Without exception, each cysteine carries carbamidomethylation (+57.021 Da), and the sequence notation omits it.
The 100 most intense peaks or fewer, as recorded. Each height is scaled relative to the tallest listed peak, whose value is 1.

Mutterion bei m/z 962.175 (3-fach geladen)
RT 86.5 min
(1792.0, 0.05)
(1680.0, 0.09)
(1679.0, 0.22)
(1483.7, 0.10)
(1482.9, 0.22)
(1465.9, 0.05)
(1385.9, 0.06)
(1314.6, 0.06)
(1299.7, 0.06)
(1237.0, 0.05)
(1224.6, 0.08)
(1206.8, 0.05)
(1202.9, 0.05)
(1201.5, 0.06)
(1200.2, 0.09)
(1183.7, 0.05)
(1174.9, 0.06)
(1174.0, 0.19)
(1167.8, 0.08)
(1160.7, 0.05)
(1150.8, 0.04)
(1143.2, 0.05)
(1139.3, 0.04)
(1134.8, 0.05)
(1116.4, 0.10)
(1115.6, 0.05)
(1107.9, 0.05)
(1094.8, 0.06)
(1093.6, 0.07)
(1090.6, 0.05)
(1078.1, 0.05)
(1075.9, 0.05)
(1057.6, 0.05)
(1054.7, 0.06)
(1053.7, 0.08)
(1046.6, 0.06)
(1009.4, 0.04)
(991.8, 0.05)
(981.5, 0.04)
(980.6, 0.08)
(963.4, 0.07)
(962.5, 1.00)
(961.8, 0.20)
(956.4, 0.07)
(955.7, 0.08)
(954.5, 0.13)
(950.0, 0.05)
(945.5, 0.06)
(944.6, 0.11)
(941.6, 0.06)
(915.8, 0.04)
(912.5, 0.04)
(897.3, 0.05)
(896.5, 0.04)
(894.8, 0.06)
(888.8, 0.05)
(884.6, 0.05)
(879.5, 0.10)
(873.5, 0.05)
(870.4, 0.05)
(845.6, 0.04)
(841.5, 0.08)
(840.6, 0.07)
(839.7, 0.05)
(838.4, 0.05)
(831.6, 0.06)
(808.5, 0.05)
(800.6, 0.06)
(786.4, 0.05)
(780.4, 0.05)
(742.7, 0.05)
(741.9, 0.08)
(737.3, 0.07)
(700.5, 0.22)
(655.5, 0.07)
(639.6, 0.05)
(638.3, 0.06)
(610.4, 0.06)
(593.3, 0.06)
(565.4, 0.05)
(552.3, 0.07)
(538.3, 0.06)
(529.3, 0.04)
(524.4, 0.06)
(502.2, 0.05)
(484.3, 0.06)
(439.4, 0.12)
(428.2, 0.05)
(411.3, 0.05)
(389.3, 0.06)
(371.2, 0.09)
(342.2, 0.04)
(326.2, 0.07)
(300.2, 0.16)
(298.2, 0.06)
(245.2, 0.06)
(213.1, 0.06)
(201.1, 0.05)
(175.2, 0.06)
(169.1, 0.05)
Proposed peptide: IADLAGNPDLILPVPAFNVINGGSHAGNK 0.90
Molecular formula: C129H206N36O39
Theoretical neutral mass: 2883.5243 Da
Intensity explained: 28%
Cleavages seen: 14 of 28
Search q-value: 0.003
Organism: Homo sapiens
Order not shown by the fragments: I1-D3, G6-N7, P8-L10, P13-V14, P15-A16, N21-H25, A26-K29
Labelled peaks:
- b3, 300.2
- y4, 389.3
- b5, 484.3
- b7, 655.5
- y15++, 741.9
- y9, 841.5
- y18++, 896.5
- y10, 954.5
- y10 M+1, 955.7
- p-H2O+++, 956.4
- b10, 980.6
- b10 M+1, 981.5
- y11, 1053.7
- y11 M+1, 1054.7
- b11, 1093.6
- y22++, 1115.6
- y12, 1167.8
- y24++, 1201.5
- b12, 1206.8
- y25++, 1237.0
- y13, 1314.6
- y15, 1482.9
- y15 M+1, 1483.7
- y17, 1679.0
- y17 M+1, 1680.0
- y18, 1792.0

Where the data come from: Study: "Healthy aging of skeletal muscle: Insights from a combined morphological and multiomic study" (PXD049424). This sample is of Homo sapiens origin. Conditions of this sample: material: skeletal muscle biopsy; clinical group: healthy (no neuromuscular disorder); extract: whole tissue protein lysate, tryptic digest. The enzyme used for digestion was trypsin. Instrument = Orbitrap Fusion Lumos; fragmentation = HCD. MS2 resolution: low (0.5 m/z tolerance).